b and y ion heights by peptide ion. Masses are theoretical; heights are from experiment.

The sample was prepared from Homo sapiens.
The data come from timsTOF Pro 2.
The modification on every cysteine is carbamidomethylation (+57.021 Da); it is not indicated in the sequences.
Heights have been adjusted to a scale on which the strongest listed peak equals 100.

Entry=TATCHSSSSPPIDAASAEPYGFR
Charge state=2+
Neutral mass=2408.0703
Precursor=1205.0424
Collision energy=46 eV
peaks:
639.3250	67 [y(5)]
745.2933	100 [b(7)]
768.3675	52 [y(6)]
1183.5378	62 [y(11)]
1490.7274	67 [y(14)]

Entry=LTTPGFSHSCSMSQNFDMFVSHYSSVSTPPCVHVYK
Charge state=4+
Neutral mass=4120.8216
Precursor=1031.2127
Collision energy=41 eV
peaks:
500.2577	100 [y(8)²⁺]
550.7815	70 [y(9)²⁺]
594.2975	36 [y(10)²⁺]
617.3293	65 [b(6)]
891.8823	15 [b(16)²⁺]
924.4409	63 [y(16)²⁺]
949.3958	72 [b(17)²⁺]
973.9751	54 [y(17)²⁺]
999.5081	12 [y(8)]
1047.5093	53 [y(18)²⁺]
1088.4829	43 [b(10)]
1100.5558	12 [y(9)]
1170.5430	44 [y(20)²⁺]
1187.5878	41 [y(10)]
1408.6440	25 [y(24)²⁺]
1562.1677	48 [b(28)²⁺]

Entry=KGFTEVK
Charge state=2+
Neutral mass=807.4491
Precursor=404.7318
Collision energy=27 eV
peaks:
246.1812	50 [y(2)]
333.1921	83 [b(3)]
375.2238	56 [y(3)]
434.2398	48 [b(4)]
476.2715	100 [y(4)]
563.2824	19 [b(5)]
623.3399	28 [y(5)]
680.3614	91 [y(6)]

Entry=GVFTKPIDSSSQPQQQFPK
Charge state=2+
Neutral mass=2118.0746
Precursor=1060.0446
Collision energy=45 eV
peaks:
304.1656	51 [b(3)]
391.2340	57 [y(3)]
405.2133	100 [b(4)]
519.2925	81 [y(4)]
533.3082	23 [b(5)]
630.3610	21 [b(6)]
647.3511	50 [y(5)]
743.4451	44 [b(7)]
858.4720	41 [b(8)]
872.4625	43 [y(7)]
1261.6172	62 [y(11)]
1376.6440	12 [y(12)]
1586.7809	77 [y(14)]

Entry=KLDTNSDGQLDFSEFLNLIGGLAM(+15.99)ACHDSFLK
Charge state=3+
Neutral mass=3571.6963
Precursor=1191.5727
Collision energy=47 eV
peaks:
407.2653	72 [y(3)]
774.3628	17 [b(7)]
906.4138	40 [y(7)]
959.4429	79 [b(9)]
1012.0106	45 [y(18)²⁺]
1193.5822	22 [y(21)²⁺]
1195.5234	79 [y(10)]
1365.6290	100 [y(12)]

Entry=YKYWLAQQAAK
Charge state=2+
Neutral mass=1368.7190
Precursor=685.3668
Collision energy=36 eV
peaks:
292.1656	20 [b(2)]
417.2456	58 [y(4)]
455.2289	38 [b(3)]
545.3042	58 [y(5)]
616.3413	78 [y(6)]
641.3082	8 [b(4)]
729.4254	61 [y(7)]
754.3923	19 [b(5)]
915.5047	78 [y(8)]
1078.5680	100 [y(9)]
1081.5465	28 [b(8)]
1152.5836	11 [b(9)]
1223.6207	16 [b(10)]